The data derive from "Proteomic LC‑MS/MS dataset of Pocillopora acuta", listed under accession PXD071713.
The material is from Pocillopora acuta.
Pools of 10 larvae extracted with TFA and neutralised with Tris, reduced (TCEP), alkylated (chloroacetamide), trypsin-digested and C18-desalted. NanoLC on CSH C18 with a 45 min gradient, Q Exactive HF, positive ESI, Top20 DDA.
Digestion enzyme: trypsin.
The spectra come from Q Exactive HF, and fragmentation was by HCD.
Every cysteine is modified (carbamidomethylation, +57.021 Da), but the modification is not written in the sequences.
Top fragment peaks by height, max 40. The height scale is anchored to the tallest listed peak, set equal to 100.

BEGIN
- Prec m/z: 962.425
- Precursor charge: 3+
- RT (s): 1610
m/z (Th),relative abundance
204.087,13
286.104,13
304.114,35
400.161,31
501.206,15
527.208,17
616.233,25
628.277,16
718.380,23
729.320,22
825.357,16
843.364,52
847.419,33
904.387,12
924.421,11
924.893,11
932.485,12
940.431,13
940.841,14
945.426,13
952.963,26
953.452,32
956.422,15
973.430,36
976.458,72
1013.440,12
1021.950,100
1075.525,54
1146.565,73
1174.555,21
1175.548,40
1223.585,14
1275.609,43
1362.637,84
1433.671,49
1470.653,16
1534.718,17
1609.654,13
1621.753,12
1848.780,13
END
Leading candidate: DFHTDLNPPPAASSCENKFEGCYTK - 90%
Modified residues: only the fixed ones
Molecular formula: C124H181N33O43S2
Share of listed intensity explained: 35%
Bonds covered: 10 of 24
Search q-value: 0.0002
Matched peaks: y18++ = 1021.950, b7 = 843.364, y17++ = 973.430, b3 = 400.161, b5 = 616.233, b6 = 729.320, y5 = 628.277, b7-H2O = 825.357, b4 = 501.206, precursor-H2O+++ = 956.422, y16 = 1848.780, y13 = 1609.654, b8 = 940.431, y7 = 904.387, y18-NH3++ = 1013.440, y16++ = 924.893